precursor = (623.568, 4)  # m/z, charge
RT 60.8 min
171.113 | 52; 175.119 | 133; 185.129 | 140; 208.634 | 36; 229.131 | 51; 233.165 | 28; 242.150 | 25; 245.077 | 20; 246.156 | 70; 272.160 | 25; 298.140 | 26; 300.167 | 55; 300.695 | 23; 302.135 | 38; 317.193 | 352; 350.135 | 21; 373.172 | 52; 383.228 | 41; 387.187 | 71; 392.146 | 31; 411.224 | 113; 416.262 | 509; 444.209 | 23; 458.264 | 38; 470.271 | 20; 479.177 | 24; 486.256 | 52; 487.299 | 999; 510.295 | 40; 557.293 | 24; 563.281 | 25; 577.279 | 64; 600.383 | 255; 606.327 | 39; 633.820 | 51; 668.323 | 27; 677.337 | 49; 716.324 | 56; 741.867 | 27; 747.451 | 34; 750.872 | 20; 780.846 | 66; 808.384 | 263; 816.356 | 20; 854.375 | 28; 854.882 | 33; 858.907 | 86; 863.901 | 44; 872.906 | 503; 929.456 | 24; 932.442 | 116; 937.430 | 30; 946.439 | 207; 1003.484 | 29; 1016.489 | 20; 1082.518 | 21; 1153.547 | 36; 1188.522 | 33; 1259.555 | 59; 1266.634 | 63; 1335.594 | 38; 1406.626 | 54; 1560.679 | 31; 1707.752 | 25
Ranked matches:
1. AISDVADKESHISFDEFLAVAAR 0.99
Mods: none
Chemical formula: C110H171N29O37
Calculated mass: 2490.2391 Da
Share of listed intensity explained: 82%
From protein: 5'-methylthioadenosine/S-adenosylhomocysteine nucleosidase (mtnN, Q7N841)
Residues: 194-216
Taxon: Photorhabdus laumondii
Stretches of unproven order: A1-I2, D7-E9
Fragment matches:
175.119  y1
246.156  y2
317.193  y3
416.262  y4
208.634  y4²⁺
487.299  y5
600.383  y6
300.695  y6²⁺
747.451  y7
185.129  b2
272.160  b3
387.187  b4
486.256  b5
557.293  b6
929.456  b9
1016.489  b10
1153.547  b11
577.279  b11²⁺
1266.634  b12
633.820  b12²⁺
677.337  b13²⁺
750.872  b14²⁺
808.384  b15²⁺
872.906  b16²⁺
946.439  b17²⁺
229.131  y2-NH3
300.167  y3-NH3
470.271  y5-NH3
741.867  b14-H2O²⁺
863.901  b16-H2O²⁺
937.430  b17-H2O²⁺
458.264  a5
171.113  int(VA)
242.150  int(AVA)
245.077  int(DE)
302.135  int(SDV)
350.135  int(SFD)
373.172  int(DKE)
392.146  int(FDE)
444.209  int(ADKE)
479.177  int(SFDE)

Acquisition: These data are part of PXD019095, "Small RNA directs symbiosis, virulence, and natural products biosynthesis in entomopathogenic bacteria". organism=Photorhabdus laumondii. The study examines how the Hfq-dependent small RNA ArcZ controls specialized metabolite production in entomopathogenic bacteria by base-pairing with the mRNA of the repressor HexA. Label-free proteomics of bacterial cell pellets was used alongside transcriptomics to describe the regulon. Protein cleavage by trypsin. Instrument used: Q Exactive.